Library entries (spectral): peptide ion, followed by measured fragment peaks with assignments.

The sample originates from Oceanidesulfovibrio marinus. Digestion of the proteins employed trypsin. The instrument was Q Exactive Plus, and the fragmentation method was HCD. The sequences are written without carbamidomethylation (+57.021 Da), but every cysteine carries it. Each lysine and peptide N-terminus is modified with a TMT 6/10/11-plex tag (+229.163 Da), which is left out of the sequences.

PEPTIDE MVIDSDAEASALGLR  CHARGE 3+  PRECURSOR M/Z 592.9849
102.055	132	imm(E)
120.081	58	?
136.076	32	?
149.045	35	?
158.092	30	y(1)-NH3
159.076	37	?
167.055	63	?
173.092	35	?
175.119	124	y(1)
185.056	41	?
201.087	124	?
203.066	57	?
221.084	77	?
229.118	48	?
230.170	91	tag ion
239.095	177	?
268.978	40	?
271.128	79	?
281.050	29	?
285.009	297	?
299.061	199	?
300.082	61	int(DSD-H2O)
318.093	35	int(DSD)
328.199	30	y(3)-NH3
335.149	58	?
344.698	38	?
344.976	33	?
345.224	163	y(3)
355.070	999	?
361.210	51	b(1)
370.197	44	?
373.080	58	?
376.275	61	?
415.037	41	?
418.995	62	?
436.723	40	?
450.273	91	?
458.309	134	y(4)
460.279	188	b(2)
463.307	30	?
481.247	42	?
506.815	106	?
520.813	32	?
529.345	114	y(5)
535.307	48	?
573.363	190	b(3)
616.377	267	y(6)
634.376	30	?
687.415	250	y(7)
688.398	148	?
689.388	46	?
704.351	56	?
738.435	58	?
757.410	26	b(5)-H2O
775.423	40	b(5)
798.447	30	y(8)-H2O
799.304	34	?
816.458	98	y(8)
817.444	64	?
864.467	27	?
887.496	28	y(9)
890.449	249	b(6)
961.486	93	b(7)
1090.530	27	b(8)
Probability: 99%

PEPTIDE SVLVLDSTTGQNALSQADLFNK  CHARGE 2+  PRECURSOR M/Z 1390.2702
154.470	62	?
154.525	75	?
154.533	50	?
154.581	50	?
230.170	485	tag ion
301.668	79	?
317.202	236	b(1)
329.238	45	?
376.275	378	y(1)
388.275	98	a(2)
416.270	416	b(2)
490.318	439	y(2)
501.358	74	a(3)
529.354	774	b(3)
557.349	219	?
600.426	78	a(4)
603.235	61	?
628.423	901	b(4)
637.386	326	y(3)
699.289	73	?
741.507	434	b(5)
750.470	584	y(4)
856.534	999	b(6)
865.498	199	y(5)
936.534	224	y(6)
943.567	171	b(7)
1026.602	108	b(8)-H2O
1044.617	124	b(8)
1064.592	115	y(7)
1119.599	53	?
1127.647	89	b(9)-H2O
1145.668	87	b(9)
1151.625	391	y(8)
1184.679	52	b(10)-H2O
1202.690	72	b(10)
1234.633	138	?
1264.709	184	y(9)
1291.650	261	?
1330.742	164	b(11)
1335.745	105	y(10)
1362.725	170	?
1368.255	47	?
1372.254	42	?
1381.262	189	p-H2O(2+)
1381.758	569	p-NH3(2+)
1444.788	109	b(12)
1449.791	147	y(11)
1515.821	99	b(13)
1577.846	62	y(12)
1628.902	132	b(14)
1634.873	148	y(13)
1715.945	44	b(15)
1735.917	112	y(14)
1836.964	64	y(15)
1906.965	46	y(16)-NH3
1923.999	245	y(16)
2030.072	99	b(18)
2039.028	119	y(17)
2143.141	50	b(19)
2152.115	120	y(18)
2251.171	59	y(19)
2364.248	43	y(20)
2405.248	53	?
2622.400	49	?
Probability: 99%

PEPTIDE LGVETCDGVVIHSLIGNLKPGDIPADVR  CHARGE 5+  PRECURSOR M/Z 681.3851
102.055	202	imm(E)
110.071	160	imm(H)
119.082	76	?
120.081	121	?
133.043	239	imm(C(cam))
136.076	98	?
175.119	98	y(1)
213.087	104	?
230.170	239	tag ion
270.108	134	int(PGD)
272.124	87	int(DGV)
274.187	999	y(2)
276.064	67	int(CD)
279.155	205	y(5)(2+)
284.124	172	int(PAD)
303.131	70	?
343.254	62	b(1)
355.197	72	?
356.216	81	?
364.729	54	?
365.220	94	?
371.192	63	int(DGVV)
374.167	62	?
376.275	128	?
383.191	63	int(PGDI)
398.741	68	?
400.275	192	b(2)
470.248	92	y(9)(2+)
471.348	98	a(3)
476.261	96	?
499.344	539	b(3)
550.790	152	?
557.303	302	y(5)
570.380	60	?
584.396	83	?
591.288	146	?
600.391	64	a(4)
628.386	687	b(4)
642.412	137	int(GNLK)
648.877	93	y(10)(2+)
670.387	177	y(6)
677.722	105	y(17)(3+)
704.371	84	?
711.422	111	b(5)-H2O
713.436	107	?
729.434	225	b(5)
788.976	54	?
790.953	200	y(13)(2+)
798.914	81	b(13)(2+)
800.475	93	y(21)(3+)
822.138	84	b(19)(3+)
838.812	119	y(22)(3+)
846.447	67	b(14)-H2O(2+)
847.497	123	y(14)(2+)
892.154	70	y(23)(3+)
904.038	59	y(15)(2+)
904.536	72	y(15)(2+)+i
912.508	58	?
939.487	300	y(9)
943.530	167	?
947.551	140	y(16)(2+)
1016.079	117	y(17)(2+)
1061.499	59	?
1100.573	125	?
Probability: 99%

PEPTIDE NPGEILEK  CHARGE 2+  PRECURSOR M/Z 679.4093
110.072	63	?
136.076	112	?
169.846	52	?
169.856	42	?
173.149	58	?
175.119	157	?
176.160	63	?
230.170	751	tag ion
235.119	41	?
248.180	63	?
284.123	48	int(PGE)
316.217	148	a(1)
343.209	39	?
344.212	999	b(1)
345.196	100	?
376.275	304	y(1)
397.207	43	int(PGEI)
398.212	110	?
451.763	75	?
474.239	100	?
480.256	70	?
497.282	236	?
501.298	87	?
505.317	136	y(2)
507.806	66	y(7)(2+)
534.840	47	?
565.301	42	?
584.373	47	?
604.376	43	?
614.408	60	?
615.410	651	?
618.402	162	y(3)
627.329	167	b(4)
646.845	207	?
647.380	63	?
658.689	55	?
664.369	85	?
670.401	59	p-H2O(2+)
670.895	192	p-NH3(2+)
673.726	47	?
674.054	51	?
676.435	108	?
686.317	146	?
731.486	100	y(4)
740.411	87	b(5)
756.956	48	?
757.355	160	?
770.954	148	?
782.476	91	?
827.430	80	?
853.498	56	b(6)
870.440	123	?
917.553	44	y(6)
940.029	74	?
940.529	150	?
955.588	81	?
969.510	44	?
982.541	77	b(7)
1014.603	548	y(7)
1068.675	85	?
1128.645	73	?
1199.687	133	?
1200.688	203	?
1202.694	114	?
Probability: 99%